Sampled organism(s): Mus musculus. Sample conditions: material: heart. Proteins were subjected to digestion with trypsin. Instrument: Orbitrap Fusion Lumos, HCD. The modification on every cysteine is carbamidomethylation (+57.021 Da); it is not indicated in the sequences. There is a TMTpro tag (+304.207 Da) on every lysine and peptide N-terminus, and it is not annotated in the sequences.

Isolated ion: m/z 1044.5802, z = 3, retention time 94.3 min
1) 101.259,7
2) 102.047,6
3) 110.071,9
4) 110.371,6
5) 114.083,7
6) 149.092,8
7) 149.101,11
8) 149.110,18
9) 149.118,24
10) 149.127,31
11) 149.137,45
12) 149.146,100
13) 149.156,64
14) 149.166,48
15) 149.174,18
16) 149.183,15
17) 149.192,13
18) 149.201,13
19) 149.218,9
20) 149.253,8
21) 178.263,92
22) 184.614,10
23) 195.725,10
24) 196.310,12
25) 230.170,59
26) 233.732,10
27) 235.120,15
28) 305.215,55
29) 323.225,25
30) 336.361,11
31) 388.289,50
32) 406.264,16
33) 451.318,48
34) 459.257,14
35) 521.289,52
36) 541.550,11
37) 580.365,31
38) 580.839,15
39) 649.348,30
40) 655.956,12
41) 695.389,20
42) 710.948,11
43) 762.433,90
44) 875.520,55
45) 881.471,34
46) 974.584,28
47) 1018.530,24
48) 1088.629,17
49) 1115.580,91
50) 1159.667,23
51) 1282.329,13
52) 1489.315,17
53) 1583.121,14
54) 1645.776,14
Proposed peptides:
* TDGALLVNAMFFKPHWDEK [confident]
PTMs: only the fixed ones
Molecular formula: C127[13C]21H226N28[15N]6O37S
Share of listed intensity explained: 42%
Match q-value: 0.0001
Source protein: Serpin H1 (Serpinh1, P19324)
Location: 194-212
Taxon: Mus musculus
Order taken from the database: G3-A4, M10-K13
Fragment annotation:
110.071	imm H
305.215	cleaved tag
406.264	b1
451.318	y1
521.289	b2
580.365	y2
649.348	b4
695.389	y3
762.433	b5
875.520	b6
881.471	y4
974.584	b7
1018.530	y5
1088.629	b8
1115.580	y6
1159.667	b9